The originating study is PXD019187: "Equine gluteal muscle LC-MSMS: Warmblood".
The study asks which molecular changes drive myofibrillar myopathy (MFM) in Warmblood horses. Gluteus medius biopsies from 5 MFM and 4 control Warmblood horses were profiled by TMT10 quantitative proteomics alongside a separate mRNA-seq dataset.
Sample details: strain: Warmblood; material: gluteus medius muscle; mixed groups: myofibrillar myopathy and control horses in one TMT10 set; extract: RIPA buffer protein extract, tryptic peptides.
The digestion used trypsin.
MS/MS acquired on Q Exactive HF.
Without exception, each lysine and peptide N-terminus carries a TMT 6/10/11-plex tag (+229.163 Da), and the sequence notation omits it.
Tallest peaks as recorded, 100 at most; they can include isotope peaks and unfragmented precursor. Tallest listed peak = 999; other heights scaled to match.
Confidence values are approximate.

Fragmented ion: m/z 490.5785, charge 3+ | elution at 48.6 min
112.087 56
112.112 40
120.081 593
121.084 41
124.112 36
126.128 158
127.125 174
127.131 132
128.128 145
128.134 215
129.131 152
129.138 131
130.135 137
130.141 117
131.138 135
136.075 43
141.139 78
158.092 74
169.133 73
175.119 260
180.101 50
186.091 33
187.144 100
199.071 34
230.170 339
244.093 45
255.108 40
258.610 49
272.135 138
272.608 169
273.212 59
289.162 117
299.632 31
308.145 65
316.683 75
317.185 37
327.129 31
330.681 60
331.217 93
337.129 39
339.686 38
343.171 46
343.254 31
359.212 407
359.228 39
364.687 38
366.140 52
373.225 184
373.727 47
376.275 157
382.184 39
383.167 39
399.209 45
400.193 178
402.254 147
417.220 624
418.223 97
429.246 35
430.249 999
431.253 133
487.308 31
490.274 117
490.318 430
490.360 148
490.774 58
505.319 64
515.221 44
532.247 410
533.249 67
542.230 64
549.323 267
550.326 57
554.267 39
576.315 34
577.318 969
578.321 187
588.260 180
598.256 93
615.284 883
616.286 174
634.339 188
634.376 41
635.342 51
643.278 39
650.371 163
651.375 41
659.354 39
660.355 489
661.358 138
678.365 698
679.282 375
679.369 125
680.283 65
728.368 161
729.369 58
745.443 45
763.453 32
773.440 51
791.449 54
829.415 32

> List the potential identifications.
EAFTIM[Oxidation]DQNR
Match confidence: almost certain, 99%

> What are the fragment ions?
430.249 b2, 577.318 b3, 615.284 y5-CH4SO, 678.365 b4, 417.220 y3, 120.081 immonium F, 660.355 b4-H2O, 532.247 y4, 359.212 b1, 679.282 y5, 230.170 whole tag, 549.323 a3, 175.119 y1, 128.134 reporter, 578.321 b3+i, 400.193 y3-NH3, 127.125 reporter, 616.286 y5-CH4SO+i, 650.371 a4, 728.368 y6-CH4SO, 126.128 reporter, 129.131 reporter, 402.254 a2, 128.128 reporter, 272.135 y2-NH3, 661.358 b4-H2O+i, 130.135 reporter, 131.138 reporter, 431.253 b2+i, 127.131 reporter, 129.138 reporter, 679.369 b4+i, 289.162 y2, 130.141 reporter, 418.223 y3+i, 331.217 a1, 158.092 y1-NH3, 533.249 y4+i, 680.283 y5+i, 729.369 y6-CH4SO+i, 550.326 a3+i, 112.087 immonium R-NH3, 791.449 b5, 773.440 b5-H2O, 244.093 internal-DQ, 399.209 y3-H2O, 515.221 y4-NH3, 121.084 immonium F+i, 651.375 a4+i, 829.415 y7-CH4SO, 763.453 a5

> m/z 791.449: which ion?
The ion b5 gives the peak at m/z 791.449; it corresponds to the first 5 residues (EAFTI), charge 1+.

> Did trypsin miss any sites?
It has none.

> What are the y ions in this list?
y1, y2, y3, y4 and y5.

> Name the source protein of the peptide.
Myosin light chain 10 (MYL10, A0A9L0TJE1), residues 77 to 86 (other genes whose proteins hold it: 1).